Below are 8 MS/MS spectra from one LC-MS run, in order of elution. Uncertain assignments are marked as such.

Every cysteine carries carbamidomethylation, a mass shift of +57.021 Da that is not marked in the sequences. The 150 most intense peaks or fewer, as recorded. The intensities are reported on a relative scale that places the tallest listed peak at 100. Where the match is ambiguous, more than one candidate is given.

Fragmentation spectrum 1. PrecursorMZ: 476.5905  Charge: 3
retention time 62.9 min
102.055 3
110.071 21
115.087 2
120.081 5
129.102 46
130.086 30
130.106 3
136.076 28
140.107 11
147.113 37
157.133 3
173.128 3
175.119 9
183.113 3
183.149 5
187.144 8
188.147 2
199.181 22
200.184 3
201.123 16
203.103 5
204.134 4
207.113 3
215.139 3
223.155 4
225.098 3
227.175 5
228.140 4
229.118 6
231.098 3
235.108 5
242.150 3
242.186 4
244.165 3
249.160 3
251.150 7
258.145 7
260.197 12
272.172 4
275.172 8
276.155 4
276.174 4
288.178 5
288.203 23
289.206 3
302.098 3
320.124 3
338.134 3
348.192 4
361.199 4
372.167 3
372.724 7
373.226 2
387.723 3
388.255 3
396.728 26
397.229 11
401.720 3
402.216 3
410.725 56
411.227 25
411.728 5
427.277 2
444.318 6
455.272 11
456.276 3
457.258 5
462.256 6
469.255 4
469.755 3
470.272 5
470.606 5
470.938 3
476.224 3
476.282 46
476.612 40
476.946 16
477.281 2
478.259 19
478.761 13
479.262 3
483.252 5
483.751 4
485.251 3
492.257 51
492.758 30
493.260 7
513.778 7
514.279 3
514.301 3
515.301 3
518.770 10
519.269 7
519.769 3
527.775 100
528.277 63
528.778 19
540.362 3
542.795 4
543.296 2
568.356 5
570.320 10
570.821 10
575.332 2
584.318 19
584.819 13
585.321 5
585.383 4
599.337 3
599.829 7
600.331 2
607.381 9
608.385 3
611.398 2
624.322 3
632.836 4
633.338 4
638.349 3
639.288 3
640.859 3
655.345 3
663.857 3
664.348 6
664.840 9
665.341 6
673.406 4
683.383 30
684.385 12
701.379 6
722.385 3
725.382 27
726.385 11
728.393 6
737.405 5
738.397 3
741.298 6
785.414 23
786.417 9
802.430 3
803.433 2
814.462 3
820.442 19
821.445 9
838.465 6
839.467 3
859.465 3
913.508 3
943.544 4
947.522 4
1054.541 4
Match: TELHGK[Propionyl]MISVEK
P(correct): 0.75
Close rivals: something unlisted (0.25)
Peak assignments: 102.06 is immonium E, 110.07 is immonium H, 129.10 is y1-H2O, 130.09 is y1-NH3, 130.11 is y1-H2O iso1, 147.11 is y1, 203.10 is a2, 231.10 is b2, 258.15 is y2-H2O, 276.16 is y2, 462.26 is y4, 542.80 is y9(2+), 543.30 is y9(2+) iso1, 599.34 is y10(2+), 655.35 is y11-NH3(2+), 663.86 is y11(2+), 722.39 is b6, 947.52 is y8

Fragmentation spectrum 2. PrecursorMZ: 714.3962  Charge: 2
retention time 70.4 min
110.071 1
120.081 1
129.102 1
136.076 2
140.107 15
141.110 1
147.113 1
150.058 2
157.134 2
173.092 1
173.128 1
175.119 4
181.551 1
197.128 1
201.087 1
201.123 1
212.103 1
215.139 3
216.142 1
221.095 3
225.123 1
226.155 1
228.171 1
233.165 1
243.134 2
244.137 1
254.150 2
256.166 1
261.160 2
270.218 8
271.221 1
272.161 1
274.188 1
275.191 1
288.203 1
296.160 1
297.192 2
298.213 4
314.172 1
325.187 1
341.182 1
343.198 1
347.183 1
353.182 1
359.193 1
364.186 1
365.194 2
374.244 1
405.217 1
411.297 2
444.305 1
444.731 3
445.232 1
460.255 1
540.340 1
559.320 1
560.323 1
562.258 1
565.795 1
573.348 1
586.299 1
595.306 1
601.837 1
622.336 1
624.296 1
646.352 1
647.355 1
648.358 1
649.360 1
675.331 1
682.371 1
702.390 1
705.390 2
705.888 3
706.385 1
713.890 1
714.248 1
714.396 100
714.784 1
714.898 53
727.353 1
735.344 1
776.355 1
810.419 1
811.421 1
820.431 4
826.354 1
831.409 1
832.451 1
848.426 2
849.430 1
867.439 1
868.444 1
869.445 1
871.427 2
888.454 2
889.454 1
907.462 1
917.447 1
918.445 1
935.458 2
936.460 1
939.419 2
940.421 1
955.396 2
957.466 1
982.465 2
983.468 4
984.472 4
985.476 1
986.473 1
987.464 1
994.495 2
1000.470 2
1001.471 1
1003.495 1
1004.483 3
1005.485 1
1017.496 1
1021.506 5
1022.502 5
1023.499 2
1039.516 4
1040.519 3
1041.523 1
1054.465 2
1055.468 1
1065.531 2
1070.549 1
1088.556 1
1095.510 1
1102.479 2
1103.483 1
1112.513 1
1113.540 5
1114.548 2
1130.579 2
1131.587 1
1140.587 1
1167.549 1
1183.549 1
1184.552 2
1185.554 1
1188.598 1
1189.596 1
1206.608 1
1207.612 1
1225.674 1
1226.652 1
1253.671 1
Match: K[Propionyl]LLEGEEERLR
P(correct): 0.75
Close rivals: [Propionyl]-KLLEGEEERLR (0.10)
Peak assignments (best match): 157.13 is a1, 175.12 is y1, 270.22 is a2, 271.22 is a2 iso1, 288.20 is y2, 298.21 is b2, 411.30 is b3, 444.31 is y3, 444.73 is y7(2+), 445.23 is y7(2+) iso1, 540.34 is b4, 565.80 is y9(2+), 573.35 is y4, 622.34 is y10(2+), 702.39 is y5, 705.39 is p-H2O(2+), 705.89 is p-NH3(2+), 706.39 is p-NH3(2+) iso1, 714.40 is p(2+), 714.90 is p(2+) iso1, 871.43 is y7-NH3, 888.45 is y7, 889.45 is y7 iso1, 1000.47 is y8-NH3, 1001.47 is y8-NH3 iso1, 1017.50 is y8, 1130.58 is y9, 1131.59 is y9 iso1, 1140.59 is b9, 1225.67 is a10, 1253.67 is b10

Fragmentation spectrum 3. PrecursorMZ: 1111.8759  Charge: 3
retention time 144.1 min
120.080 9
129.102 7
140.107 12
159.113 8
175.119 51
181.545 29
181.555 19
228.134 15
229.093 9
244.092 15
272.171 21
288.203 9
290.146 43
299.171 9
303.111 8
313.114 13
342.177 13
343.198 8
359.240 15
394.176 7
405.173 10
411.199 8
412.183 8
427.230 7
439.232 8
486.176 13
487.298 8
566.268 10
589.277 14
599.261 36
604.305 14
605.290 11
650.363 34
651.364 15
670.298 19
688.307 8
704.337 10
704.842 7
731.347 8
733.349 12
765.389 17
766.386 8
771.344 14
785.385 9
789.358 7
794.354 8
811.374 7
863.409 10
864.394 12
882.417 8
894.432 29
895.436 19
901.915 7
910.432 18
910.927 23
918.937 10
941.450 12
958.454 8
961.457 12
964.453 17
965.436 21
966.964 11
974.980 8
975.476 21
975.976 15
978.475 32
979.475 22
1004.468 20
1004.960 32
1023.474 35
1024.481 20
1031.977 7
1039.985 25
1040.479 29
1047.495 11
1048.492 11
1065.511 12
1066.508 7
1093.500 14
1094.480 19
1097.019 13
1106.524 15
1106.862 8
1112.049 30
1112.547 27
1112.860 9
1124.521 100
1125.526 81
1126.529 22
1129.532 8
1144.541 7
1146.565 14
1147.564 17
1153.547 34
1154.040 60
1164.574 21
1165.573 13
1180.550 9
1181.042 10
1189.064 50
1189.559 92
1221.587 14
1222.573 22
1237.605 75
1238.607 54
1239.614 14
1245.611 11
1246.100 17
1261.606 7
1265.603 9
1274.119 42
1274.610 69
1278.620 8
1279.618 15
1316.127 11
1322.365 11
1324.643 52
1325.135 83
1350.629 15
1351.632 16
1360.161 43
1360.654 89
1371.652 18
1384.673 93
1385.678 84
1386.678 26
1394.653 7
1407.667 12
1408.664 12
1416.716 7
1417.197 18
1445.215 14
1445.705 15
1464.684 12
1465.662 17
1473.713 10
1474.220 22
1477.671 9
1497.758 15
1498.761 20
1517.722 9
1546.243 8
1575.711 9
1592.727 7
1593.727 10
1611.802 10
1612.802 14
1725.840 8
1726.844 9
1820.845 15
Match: SVQNHNNK[Propionyl]SVNESLNNLFITEEDYQALR picked at isotope +1
P(correct): 0.55
Close rivals: SVQNHNNK[Propionyl]SVNESLN[Deamidated]NLFITEEDYQALR (0.25); SVQNHNNK[Propionyl]SVNESLNN[Deamidated]LFITEEDYQALR (0.05)
Peak assignments (best match): 120.08 is immonium F, 159.11 is a2, 175.12 is y1, 288.20 is y2, 342.18 is internal-VQN, 359.24 is y3, 411.20 is b4-H2O, 412.18 is b4-NH3, 487.30 is y4, 566.27 is b5, 650.36 is y5, 651.36 is y5 iso1, 704.34 is b12(2+), 704.84 is b12(2+) iso1, 765.39 is y6, 766.39 is y6 iso1, 794.35 is b7, 894.43 is y7, 895.44 is y7 iso1, 961.46 is b8-NH3, 974.98 is b17(2+), 975.48 is b17(2+) iso1, 975.98 is b17(2+) iso2, 978.48 is b8, 979.48 is b8 iso1, 1023.47 is y8, 1024.48 is y8 iso1, 1047.50 is b9-H2O, 1048.49 is b9-H2O iso1, 1065.51 is b9, 1066.51 is b9 iso1, 1124.52 is y9, 1125.53 is y9 iso1, 1126.53 is y9 iso2, 1146.57 is b10-H2O, 1147.56 is b10-H2O iso1, 1164.57 is b10, 1165.57 is b10 iso1, 1237.61 is y10, 1238.61 is y10 iso1, 1239.61 is y10 iso2, 1278.62 is b11, 1279.62 is b11 iso1, 1384.67 is y11, 1385.68 is y11 iso1, 1386.68 is y11 iso2, 1407.67 is b12, 1408.66 is b12 iso1, 1477.67 is b13-NH3, 1497.76 is y12, 1498.76 is y12 iso1, 1611.80 is y13, 1612.80 is y13 iso1, 1725.84 is y14, 1726.84 is y14 iso1

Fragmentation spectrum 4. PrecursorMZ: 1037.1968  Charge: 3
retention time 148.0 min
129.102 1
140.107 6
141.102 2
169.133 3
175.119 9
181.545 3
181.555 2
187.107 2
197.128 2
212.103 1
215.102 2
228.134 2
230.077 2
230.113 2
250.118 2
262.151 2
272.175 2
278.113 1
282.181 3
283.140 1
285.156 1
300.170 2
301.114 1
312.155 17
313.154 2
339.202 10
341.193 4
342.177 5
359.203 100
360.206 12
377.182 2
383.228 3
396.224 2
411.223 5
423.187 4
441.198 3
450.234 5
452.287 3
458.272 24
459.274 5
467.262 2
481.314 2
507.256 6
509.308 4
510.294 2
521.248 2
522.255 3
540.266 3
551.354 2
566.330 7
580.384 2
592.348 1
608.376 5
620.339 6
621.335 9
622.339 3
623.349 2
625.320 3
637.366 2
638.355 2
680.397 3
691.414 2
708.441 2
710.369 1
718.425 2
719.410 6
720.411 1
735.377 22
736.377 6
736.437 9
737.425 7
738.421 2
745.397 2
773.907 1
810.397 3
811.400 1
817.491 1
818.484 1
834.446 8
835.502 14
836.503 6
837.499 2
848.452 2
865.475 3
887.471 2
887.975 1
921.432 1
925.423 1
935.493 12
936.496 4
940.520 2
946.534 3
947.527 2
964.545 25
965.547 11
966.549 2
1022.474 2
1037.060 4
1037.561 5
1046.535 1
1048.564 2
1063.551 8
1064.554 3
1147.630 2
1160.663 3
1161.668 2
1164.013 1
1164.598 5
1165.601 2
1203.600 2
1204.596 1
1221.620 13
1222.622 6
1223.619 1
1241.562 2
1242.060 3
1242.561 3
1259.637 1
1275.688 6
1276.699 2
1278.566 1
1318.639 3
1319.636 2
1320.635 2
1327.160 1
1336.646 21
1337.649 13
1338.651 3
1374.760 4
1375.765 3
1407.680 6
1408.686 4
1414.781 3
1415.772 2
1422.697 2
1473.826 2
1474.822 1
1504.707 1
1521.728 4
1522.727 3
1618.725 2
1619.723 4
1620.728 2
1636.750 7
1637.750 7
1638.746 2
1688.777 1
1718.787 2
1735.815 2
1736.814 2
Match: VQGPK[Propionyl]GLVEPVDVVDNADGTQTVNYVPSR
P(correct): 0.90
Close rivals: none found
Peak assignments: 169.13 is internal-PV-CO, 175.12 is y1, 187.11 is internal-VD-CO, 197.13 is internal-PV, 212.10 is internal-TQ-H2O, 215.10 is internal-VD, 228.13 is b2, 230.08 is internal-DN, 230.11 is internal-TQ, 250.12 is internal-NY-CO, 262.15 is y2, 278.11 is internal-NY, 282.18 is internal-PK[Propionyl], 283.14 is internal-QGP, 285.16 is b3, 301.11 is internal-DNA, 312.16 is internal-PVD, 339.20 is internal-GPK[Propionyl], 341.19 is y3-H2O, 342.18 is y3-NH3, 359.20 is y3, 360.21 is y3 iso1, 377.18 is internal-VNY, 396.22 is internal-GPK[Propionyl]G, 411.22 is internal-PVDV, 441.20 is internal-EPVD, 452.29 is internal-PK[Propionyl]GL, 458.27 is y4, 459.27 is y4 iso1, 467.26 is internal-QGPK[Propionyl], 510.29 is internal-PVDVV, 551.35 is internal-PK[Propionyl]GLV, 566.33 is b5, 621.34 is y5, 622.34 is y5 iso1, 625.32 is internal-PVDVVD, 638.36 is b12(2+), 680.40 is internal-PK[Propionyl]GLVE, 708.44 is a7, 718.43 is b7-H2O, 719.41 is b7-NH3, 720.41 is b7-NH3 iso1, 735.38 is y6, 736.38 is y6 iso1, 736.44 is b7, 737.43 is b14(2+), 817.49 is b8-H2O, 834.45 is y7, 835.50 is b8, 836.50 is b8 iso1, 837.50 is b8 iso2, 887.47 is b17(2+), 887.98 is b17(2+) iso1, 935.49 is y8, 936.50 is y8 iso1, 946.53 is b9-H2O, 964.55 is b9, 965.55 is b9 iso1, 966.55 is b9 iso2, 1063.55 is y9, 1064.55 is y9 iso1, 1160.66 is b11, 1161.67 is b11 iso1, 1164.60 is y10, 1165.60 is y10 iso1, 1203.60 is y11-H2O, 1204.60 is y11-H2O iso1, 1221.62 is y11, 1222.62 is y11 iso1, 1223.62 is y11 iso2, 1275.69 is b12, 1276.70 is b12 iso1, 1318.64 is y12-H2O, 1319.64 is y12-H2O iso1, 1320.64 is y12-H2O iso2, 1336.65 is y12, 1337.65 is y12 iso1, 1338.65 is y12 iso2, 1374.76 is b13, 1375.77 is b13 iso1, 1407.68 is y13, 1408.69 is y13 iso1, 1473.83 is b14, 1474.82 is b14 iso1, 1504.71 is y14-NH3, 1521.73 is y14, 1522.73 is y14 iso1, 1619.72 is y15-NH3, 1620.73 is y15-NH3 iso1, 1636.75 is y15, 1637.75 is y15 iso1, 1638.75 is y15 iso2, 1718.79 is y16-NH3, 1735.82 is y16, 1736.81 is y16 iso1

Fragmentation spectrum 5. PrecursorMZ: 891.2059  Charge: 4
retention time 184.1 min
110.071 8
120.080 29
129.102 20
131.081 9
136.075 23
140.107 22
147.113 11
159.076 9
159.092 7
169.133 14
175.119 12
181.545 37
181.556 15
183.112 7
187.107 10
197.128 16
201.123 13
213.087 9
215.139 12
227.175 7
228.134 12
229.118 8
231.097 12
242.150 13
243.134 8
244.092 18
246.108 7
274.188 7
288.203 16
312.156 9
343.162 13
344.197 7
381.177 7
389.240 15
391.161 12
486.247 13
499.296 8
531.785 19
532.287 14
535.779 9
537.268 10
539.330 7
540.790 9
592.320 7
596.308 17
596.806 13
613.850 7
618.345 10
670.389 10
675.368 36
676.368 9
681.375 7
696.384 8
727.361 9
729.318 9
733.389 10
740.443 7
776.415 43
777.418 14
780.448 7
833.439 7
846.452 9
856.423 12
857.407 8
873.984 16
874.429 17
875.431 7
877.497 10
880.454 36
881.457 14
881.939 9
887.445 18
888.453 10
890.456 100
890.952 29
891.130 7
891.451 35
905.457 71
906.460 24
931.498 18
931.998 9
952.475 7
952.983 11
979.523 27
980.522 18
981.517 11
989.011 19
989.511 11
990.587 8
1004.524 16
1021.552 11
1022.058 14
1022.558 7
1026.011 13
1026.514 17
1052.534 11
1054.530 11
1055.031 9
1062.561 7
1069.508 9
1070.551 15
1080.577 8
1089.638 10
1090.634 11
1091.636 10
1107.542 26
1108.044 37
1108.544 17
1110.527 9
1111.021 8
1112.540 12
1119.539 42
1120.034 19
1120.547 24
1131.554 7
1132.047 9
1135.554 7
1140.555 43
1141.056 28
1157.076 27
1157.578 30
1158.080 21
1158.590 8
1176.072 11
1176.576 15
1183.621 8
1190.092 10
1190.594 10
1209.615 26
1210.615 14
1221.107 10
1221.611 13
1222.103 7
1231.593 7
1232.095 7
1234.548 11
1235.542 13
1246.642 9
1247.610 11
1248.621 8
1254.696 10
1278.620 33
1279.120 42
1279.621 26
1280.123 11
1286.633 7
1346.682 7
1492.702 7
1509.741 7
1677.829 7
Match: QLSPTEAFPVLVGDMDN[Deamidated]SGSLNAQVIHQLGPGLR
P(correct): 0.95
Close rivals: none found
Peak assignments: 110.07 is immonium H, 120.08 is immonium F, 175.12 is y1, 242.15 is b2, 288.20 is y2, 312.16 is b3-NH3, 344.20 is internal-FPV, 499.30 is y5, 727.36 is b7, 740.44 is y7, 856.42 is b8-H2O, 857.41 is b8-NH3, 873.98 is y17(2+), 874.43 is b8, 875.43 is b8 iso1, 877.50 is y8, 931.50 is y18(2+), 932.00 is y18(2+) iso1, 989.01 is y19(2+), 989.51 is y19(2+) iso1, 990.59 is y9, 1052.53 is b10-H2O, 1054.53 is y20(2+), 1055.03 is y20(2+) iso1, 1070.55 is b10, 1131.55 is y22-H2O(2+), 1132.05 is y22-H2O(2+) iso1, 1140.56 is y22(2+), 1141.06 is y22(2+) iso1, 1190.09 is y23(2+), 1190.59 is y23(2+) iso1, 1246.64 is y24(2+), 1509.74 is y29-NH3(2+)

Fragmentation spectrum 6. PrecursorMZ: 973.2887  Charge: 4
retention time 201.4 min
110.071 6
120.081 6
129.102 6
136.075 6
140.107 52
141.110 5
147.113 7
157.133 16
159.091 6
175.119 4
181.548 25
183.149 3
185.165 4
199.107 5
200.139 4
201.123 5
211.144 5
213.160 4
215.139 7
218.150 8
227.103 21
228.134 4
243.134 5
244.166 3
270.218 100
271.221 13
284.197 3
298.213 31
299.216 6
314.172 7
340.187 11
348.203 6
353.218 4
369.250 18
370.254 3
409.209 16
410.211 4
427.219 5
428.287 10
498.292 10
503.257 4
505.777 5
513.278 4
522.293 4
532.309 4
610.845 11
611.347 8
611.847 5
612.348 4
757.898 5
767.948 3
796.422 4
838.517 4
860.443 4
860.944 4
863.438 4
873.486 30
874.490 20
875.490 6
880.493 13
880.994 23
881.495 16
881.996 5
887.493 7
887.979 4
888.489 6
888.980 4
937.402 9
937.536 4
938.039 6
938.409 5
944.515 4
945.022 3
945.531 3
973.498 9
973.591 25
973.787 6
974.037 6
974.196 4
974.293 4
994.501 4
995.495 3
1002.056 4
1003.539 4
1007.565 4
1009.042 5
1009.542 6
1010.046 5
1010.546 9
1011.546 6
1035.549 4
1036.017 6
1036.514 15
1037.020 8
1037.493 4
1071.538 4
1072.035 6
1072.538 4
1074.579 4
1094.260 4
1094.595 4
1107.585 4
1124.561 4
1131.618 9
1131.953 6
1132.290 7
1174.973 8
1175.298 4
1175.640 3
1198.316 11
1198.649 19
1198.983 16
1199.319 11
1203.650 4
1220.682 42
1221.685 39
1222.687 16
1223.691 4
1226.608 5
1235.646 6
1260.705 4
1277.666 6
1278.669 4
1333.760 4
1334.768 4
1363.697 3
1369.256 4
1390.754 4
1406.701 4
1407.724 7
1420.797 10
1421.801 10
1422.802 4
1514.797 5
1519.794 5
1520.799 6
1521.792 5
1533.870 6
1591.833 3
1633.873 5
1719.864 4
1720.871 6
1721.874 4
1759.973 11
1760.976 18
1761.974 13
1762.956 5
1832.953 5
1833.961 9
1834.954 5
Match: K[Propionyl]IAELEMGLLHLQQNIEIPEISLPIHPMITNVAK picked at isotope +1
P(correct): 0.40
Close rivals: something unlisted (0.60)
Peak assignments: 110.07 is immonium H, 129.10 is y1-H2O, 147.11 is y1, 157.13 is a1, 183.15 is internal-IP-CO, 199.11 is internal-PE-CO, 200.14 is y2-H2O, 201.12 is y2-NH3, 211.14 is internal-IP, 215.14 is internal-IT, 218.15 is y2, 227.10 is internal-PE, 228.13 is internal-NI, 243.13 is internal-EL, 270.22 is a2, 271.22 is a2 iso1, 284.20 is internal-GLL, 298.21 is b2, 299.22 is b2 iso1, 314.17 is internal-IAE, 340.19 is internal-EIP, 348.20 is internal-PIH, 369.25 is b3, 370.25 is b3 iso1, 427.22 is internal-PEIS, 498.29 is b4, 505.78 is y9(2+), 532.31 is y5, 610.85 is y11(2+), 611.35 is y11(2+) iso1, 611.85 is y11(2+) iso2, 612.35 is y11(2+) iso3, 873.49 is y8, 874.49 is y8 iso1, 875.49 is y8 iso2, 880.49 is y16(2+), 880.99 is y16(2+) iso1, 881.50 is y16(2+) iso2, 882.00 is y16(2+) iso3, 887.98 is b15(2+), 944.52 is b16(2+), 945.02 is b16(2+) iso1, 945.53 is b16(2+) iso2, 1009.04 is b17(2+), 1009.54 is b17(2+) iso1, 1010.05 is b17(2+) iso2, 1010.55 is y9, 1011.55 is y9 iso1, 1203.65 is y11-NH3, 1220.68 is y11, 1221.69 is y11 iso1, 1222.69 is y11 iso2, 1223.69 is y11 iso3, 1333.76 is y12, 1334.77 is y12 iso1, 1420.80 is y13, 1421.80 is y13 iso1, 1422.80 is y13 iso2, 1533.87 is y14, 1759.97 is y16, 1760.98 is y16 iso1, 1761.97 is y16 iso2

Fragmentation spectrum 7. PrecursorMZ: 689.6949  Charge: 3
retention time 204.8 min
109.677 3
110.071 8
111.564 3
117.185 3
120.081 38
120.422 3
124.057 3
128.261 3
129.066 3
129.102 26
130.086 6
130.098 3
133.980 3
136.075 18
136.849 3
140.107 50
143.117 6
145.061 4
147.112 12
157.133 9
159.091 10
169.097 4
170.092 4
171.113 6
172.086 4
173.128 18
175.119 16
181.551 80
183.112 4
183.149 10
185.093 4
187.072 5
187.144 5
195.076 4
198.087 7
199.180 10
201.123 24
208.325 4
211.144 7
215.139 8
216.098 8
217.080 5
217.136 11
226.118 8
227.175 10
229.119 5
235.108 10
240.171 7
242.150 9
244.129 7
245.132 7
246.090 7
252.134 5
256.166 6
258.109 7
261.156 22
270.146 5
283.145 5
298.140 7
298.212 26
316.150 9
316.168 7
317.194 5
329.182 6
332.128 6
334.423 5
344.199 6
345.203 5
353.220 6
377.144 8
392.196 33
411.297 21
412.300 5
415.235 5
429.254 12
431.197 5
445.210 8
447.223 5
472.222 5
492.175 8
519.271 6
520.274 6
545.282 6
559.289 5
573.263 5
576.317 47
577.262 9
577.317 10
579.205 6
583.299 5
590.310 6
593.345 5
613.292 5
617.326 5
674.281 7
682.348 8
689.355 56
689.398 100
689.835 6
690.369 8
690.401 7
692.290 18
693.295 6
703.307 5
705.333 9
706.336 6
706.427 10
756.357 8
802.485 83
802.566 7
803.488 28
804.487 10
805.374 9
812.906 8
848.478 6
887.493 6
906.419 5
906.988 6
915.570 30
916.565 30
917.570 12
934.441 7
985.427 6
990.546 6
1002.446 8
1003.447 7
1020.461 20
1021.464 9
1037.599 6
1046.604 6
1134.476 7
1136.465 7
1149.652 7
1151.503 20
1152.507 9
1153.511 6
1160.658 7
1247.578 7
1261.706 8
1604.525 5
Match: LSDFNDITNMLLLK[Propionyl]MNK picked at isotope +1
P(correct): 0.90
Close rivals: none found
Peak assignments: 120.08 is immonium F, 129.10 is y1-H2O, 130.09 is y1-NH3, 147.11 is y1, 173.13 is a2, 183.11 is b2-H2O, 187.14 is internal-IT-CO, 198.09 is internal-TN-H2O, 199.18 is internal-LL-CO, 201.12 is b2, 215.14 is internal-IT, 216.10 is internal-TN, 217.14 is internal-ML-CO, 227.18 is internal-LL, 229.12 is internal-DI, 244.13 is y2-NH3, 245.13 is internal-ML, 246.09 is internal-NM, 261.16 is y2, 298.14 is b3-H2O, 298.21 is internal-LK[Propionyl], 316.15 is b3, 316.17 is internal-K[Propionyl]M, 329.18 is internal-ITN, 377.14 is internal-DFN, 392.20 is y3, 411.30 is internal-LLK[Propionyl], 412.30 is internal-LLK[Propionyl] iso1, 429.25 is internal-LK[Propionyl]M, 445.21 is b4-H2O, 492.18 is internal-DFND, 559.29 is y4-NH3, 576.32 is y4, 577.26 is b5, 577.32 is y4 iso1, 674.28 is b6-H2O, 692.29 is b6, 693.30 is b6 iso1, 802.49 is y6, 803.49 is y6 iso1, 804.49 is y6 iso2, 805.37 is b7, 906.42 is b8, 915.57 is y7, 1002.45 is b9-H2O, 1003.45 is b9-H2O iso1, 1020.46 is b9, 1021.46 is b9 iso1, 1046.60 is y8, 1134.48 is b10-NH3, 1151.50 is b10, 1152.51 is b10 iso1, 1153.51 is b10 iso2, 1160.66 is y9, 1261.71 is y10

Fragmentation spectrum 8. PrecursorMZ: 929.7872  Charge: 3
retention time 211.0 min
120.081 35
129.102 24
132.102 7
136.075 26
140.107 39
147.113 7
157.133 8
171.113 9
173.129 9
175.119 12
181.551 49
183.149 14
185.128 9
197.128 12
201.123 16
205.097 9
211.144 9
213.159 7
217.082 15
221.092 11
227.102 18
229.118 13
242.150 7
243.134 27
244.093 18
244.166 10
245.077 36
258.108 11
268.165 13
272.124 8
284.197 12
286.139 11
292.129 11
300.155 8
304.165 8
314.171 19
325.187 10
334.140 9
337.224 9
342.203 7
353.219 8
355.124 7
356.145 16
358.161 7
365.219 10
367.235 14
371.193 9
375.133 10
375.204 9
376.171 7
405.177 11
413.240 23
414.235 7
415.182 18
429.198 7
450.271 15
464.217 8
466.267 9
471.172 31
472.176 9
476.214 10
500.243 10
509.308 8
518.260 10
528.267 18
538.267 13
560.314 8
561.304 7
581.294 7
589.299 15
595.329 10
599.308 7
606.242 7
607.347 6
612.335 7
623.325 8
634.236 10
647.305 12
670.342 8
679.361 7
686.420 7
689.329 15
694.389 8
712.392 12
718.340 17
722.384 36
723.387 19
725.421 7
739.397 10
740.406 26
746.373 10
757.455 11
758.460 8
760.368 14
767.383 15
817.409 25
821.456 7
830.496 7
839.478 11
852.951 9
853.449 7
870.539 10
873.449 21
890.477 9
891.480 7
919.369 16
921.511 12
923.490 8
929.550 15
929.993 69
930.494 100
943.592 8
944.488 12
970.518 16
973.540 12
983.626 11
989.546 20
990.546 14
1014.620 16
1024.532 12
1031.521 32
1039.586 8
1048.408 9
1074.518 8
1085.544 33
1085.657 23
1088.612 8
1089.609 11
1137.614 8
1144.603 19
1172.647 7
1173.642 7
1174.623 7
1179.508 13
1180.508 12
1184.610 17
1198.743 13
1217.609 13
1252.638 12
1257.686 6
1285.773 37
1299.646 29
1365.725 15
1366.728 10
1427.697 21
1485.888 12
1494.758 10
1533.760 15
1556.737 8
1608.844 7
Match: YGAFVK[Propionyl]PAVVTVGDFPEEDYGLDEI picked at isotope +1
P(correct): 0.40
Close rivals: something unlisted (0.60)
Peak assignments: 120.08 is immonium F, 132.10 is y1, 136.08 is immonium Y, 221.09 is b2, 243.13 is y2-H2O, 292.13 is b3, 358.16 is y3-H2O, 376.17 is y3, 528.27 is y5-H2O, 538.27 is b5, 595.33 is b11(2+), 694.39 is a6, 722.38 is b6, 723.39 is b6 iso1, 852.95 is b16(2+), 853.45 is b16(2+) iso1, 873.45 is b8-NH3, 890.48 is b8, 891.48 is b8 iso1, 989.55 is b9, 990.55 is b9 iso1, 1088.61 is b10, 1089.61 is b10 iso1, 1172.65 is b11-NH3, 1173.64 is b11-NH3 iso1, 1179.51 is y10, 1180.51 is y10 iso1

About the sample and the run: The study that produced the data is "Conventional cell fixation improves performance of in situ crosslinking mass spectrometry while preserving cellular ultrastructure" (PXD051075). Organisms in this study: Escherichia coli and Homo sapiens. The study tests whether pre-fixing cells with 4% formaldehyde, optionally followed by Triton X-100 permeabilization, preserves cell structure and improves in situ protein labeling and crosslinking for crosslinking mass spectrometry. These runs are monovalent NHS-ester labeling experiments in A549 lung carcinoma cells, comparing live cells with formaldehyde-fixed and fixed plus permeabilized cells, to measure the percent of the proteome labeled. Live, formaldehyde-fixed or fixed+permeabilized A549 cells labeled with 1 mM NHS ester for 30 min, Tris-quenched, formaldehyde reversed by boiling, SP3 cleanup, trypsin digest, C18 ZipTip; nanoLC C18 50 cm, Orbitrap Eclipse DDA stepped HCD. The sample: strain: A549; material: cells; treatment: 4% formaldehyde fixation; dose: 1 mM labeling reagent; time: 30 min labeling; medium: Ham's F-12K with 10% FBS. Digestion protease: trypsin. Fragmentation: HCD; instrument: Orbitrap Eclipse.